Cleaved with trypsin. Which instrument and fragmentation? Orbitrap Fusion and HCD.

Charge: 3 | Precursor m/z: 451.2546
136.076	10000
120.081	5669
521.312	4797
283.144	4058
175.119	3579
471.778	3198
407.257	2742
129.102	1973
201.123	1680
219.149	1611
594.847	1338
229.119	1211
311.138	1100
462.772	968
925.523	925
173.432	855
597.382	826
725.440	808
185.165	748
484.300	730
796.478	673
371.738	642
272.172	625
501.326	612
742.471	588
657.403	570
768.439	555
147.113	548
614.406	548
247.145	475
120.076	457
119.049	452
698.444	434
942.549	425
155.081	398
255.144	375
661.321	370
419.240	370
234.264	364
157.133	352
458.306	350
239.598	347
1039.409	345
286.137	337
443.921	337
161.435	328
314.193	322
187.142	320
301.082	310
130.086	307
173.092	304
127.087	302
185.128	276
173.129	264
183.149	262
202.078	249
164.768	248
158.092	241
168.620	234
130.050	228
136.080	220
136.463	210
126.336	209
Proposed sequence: YFVEAGAIAVRR (prob. 99%)
Formula: C62H98N18O16
Theoretical neutral mass: 1350.7408 Da
Precursor mass error: +0.9 ppm
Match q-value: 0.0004
Neutral mass: 1350.742 Da
Residues whose order the peaks leave open: G6-A7, A9-R11
Annotated peaks: 120.08 -> Imm-F | 136.08 -> Imm-Y | 157.13 -> internal AI-CO | 158.09 -> y1-NH3+ | 175.12 -> y1+ | 185.13 -> internal AI | 201.12 -> internal VE-CO | 219.15 -> internal FV-CO | 229.12 -> internal VE | 247.15 -> internal FV | 283.14 -> a2+ | 311.14 -> b2+ | 314.19 -> y2-NH3+ | 371.74 -> y7++ | 407.26 -> y8++ | 462.77 -> y9-H2O++ | 471.78 -> y9++ | 484.30 -> y4-NH3+ | 501.33 -> y4+ | 521.31 -> y10++ | 594.85 -> y11++ | 597.38 -> y5-NH3+ | 614.41 -> y5+ | 725.44 -> y7-NH3+ | 742.47 -> y7+ | 796.48 -> y8-NH3+ | 925.52 -> y9-NH3+ | 942.55 -> y9+